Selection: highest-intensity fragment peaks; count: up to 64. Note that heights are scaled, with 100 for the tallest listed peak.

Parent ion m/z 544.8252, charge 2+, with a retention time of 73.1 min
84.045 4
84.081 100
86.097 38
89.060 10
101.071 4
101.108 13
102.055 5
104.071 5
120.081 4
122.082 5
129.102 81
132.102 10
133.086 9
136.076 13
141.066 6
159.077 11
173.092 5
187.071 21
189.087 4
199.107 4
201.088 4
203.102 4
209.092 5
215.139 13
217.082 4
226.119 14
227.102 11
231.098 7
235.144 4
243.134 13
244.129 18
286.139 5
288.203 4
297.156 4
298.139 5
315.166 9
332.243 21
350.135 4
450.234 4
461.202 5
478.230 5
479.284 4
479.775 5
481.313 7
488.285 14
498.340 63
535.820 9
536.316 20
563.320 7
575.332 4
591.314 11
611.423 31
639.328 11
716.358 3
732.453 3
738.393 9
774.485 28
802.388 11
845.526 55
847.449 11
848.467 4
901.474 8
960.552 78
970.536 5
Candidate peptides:
- KDAYLPLRL (high, 99%)
Molecular formula: C51H85N13O13 | Calculated monoisotopic mass: 1087.6390 Da | Protein match: DNA polymerase delta catalytic subunit (POLD1, P28340) | Protein positions: 514-522 | Protein's organism: Homo sapiens | Residues the ladder does not order: P6-L7
Fragment annotation: K-NH3 immonium 84.081; L/I immonium 86.097; a1 101.108; y1 132.102; Y immonium 136.076; internal-DA-CO 159.077; internal-DA 187.071; b2-H2O 226.119; b2-NH3 227.102; b2 244.129; y2 288.203; b3-H2O 297.156; b3-NH3 298.139; b3 315.166; internal-DAY 350.135; a4 450.234; b4-NH3 461.202; b4 478.230; b8 2+ 479.284; y4-NH3 481.313; y4 498.340; p-H2O 2+ 535.820; p-NH3 2+ 536.316; a5 563.320; b5 591.314; y5 611.423; y6 774.485; y7 845.526; y8 960.552

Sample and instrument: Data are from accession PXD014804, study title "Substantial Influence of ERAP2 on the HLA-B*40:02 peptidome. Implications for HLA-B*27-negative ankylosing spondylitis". The analysed material came from Homo sapiens. Sample conditions: strain: HMy2.C1R transfected with HLA-B*40:02; material: B lymphoblastoid cells; extract: HLA class I-bound peptides (W6/32 immunoaffinity, acid elution). Digestion protocol: none (no protease). Acquisition details: instrument Q Exactive, fragmentation HCD.